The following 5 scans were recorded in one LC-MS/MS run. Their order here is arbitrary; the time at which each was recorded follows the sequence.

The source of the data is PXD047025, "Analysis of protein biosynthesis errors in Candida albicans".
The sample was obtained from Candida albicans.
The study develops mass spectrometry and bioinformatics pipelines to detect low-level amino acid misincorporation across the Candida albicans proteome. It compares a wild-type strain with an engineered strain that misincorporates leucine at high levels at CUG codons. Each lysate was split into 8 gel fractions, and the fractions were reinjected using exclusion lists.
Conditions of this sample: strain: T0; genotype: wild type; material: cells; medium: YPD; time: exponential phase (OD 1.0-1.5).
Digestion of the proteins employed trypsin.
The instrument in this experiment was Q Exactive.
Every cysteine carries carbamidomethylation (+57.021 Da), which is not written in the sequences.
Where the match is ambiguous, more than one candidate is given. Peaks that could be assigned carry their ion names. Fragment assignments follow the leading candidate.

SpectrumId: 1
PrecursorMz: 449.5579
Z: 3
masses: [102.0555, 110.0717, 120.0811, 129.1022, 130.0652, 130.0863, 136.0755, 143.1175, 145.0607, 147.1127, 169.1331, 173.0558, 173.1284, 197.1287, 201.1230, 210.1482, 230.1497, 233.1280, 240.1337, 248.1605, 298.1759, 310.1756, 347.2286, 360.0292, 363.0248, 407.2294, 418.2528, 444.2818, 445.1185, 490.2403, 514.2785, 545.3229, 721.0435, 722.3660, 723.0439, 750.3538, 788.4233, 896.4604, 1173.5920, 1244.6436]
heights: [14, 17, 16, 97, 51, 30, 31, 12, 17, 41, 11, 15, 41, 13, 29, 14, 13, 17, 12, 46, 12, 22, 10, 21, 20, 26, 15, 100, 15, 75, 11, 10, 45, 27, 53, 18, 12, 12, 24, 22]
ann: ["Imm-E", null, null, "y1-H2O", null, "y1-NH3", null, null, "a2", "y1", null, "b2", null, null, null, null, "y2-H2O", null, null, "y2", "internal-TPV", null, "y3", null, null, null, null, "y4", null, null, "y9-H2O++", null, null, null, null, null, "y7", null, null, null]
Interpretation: DGEEKGWTPVTK
Posterior probability: 99%
Could also be: none found
tR = 25.8 min

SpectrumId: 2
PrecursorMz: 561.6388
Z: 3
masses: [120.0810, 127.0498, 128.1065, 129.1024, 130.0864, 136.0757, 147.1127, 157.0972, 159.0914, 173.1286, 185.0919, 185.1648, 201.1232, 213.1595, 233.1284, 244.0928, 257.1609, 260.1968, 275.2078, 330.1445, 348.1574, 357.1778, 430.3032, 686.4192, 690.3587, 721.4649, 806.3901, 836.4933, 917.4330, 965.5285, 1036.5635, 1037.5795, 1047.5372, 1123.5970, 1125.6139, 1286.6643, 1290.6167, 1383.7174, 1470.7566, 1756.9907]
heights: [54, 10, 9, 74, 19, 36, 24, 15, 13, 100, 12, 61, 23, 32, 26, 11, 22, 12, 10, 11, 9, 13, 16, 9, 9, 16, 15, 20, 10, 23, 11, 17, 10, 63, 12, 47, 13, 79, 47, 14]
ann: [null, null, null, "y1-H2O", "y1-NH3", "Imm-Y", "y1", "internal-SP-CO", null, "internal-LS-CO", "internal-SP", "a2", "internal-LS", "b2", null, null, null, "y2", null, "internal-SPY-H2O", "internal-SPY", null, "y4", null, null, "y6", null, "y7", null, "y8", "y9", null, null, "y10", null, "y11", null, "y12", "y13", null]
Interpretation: VLSPYSAEDYKGLLK
Posterior probability: 99%
Could also be: none found
tR = 51.9 min

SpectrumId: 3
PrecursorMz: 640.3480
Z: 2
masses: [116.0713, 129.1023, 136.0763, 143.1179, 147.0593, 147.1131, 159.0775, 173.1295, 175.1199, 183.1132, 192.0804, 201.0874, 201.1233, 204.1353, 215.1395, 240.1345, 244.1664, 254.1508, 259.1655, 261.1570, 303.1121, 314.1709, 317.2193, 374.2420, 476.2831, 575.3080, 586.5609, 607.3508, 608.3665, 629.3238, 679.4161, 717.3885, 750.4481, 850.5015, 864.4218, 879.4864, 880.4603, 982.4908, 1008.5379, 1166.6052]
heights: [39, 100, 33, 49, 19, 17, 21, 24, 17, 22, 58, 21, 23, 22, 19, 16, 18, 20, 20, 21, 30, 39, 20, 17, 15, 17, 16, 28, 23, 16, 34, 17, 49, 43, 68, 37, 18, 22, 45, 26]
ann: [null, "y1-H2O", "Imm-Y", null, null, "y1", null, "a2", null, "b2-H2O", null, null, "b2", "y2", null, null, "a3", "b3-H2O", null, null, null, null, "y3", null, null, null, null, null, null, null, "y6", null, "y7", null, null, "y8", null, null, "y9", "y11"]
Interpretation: ISAEEAAYKLGK
Posterior probability: 99%
Could also be: none found
tR = 32.0 min

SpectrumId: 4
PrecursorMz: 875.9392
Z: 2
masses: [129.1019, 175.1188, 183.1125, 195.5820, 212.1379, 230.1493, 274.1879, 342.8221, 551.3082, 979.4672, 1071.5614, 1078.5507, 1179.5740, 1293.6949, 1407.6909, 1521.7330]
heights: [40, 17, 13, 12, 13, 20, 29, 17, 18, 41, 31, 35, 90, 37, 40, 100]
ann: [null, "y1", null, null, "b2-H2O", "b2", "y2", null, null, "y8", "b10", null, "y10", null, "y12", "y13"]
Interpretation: TKNDITVNANYNEVR
Posterior probability: 99%
Could also be: none found
tR = 28.7 min

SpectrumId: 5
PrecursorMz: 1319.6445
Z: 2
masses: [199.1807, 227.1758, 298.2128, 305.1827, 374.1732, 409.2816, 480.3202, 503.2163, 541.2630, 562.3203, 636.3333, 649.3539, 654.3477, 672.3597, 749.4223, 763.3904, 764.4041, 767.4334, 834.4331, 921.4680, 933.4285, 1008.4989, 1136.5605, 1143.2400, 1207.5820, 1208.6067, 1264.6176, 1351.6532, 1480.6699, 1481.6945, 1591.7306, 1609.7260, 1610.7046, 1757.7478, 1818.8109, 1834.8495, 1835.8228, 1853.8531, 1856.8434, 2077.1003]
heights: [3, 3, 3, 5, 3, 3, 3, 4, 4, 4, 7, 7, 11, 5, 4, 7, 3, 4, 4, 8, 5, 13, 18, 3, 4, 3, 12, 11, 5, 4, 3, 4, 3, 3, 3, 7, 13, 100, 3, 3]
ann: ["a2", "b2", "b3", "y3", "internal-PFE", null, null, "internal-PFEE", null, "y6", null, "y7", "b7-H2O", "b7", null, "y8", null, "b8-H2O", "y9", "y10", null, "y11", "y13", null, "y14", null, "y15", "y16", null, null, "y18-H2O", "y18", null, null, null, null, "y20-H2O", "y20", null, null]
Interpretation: LLAETGSLPFEESGAGASSANSGSIGTK
Posterior probability: 99%
Could also be: none found
tR = 58.1 min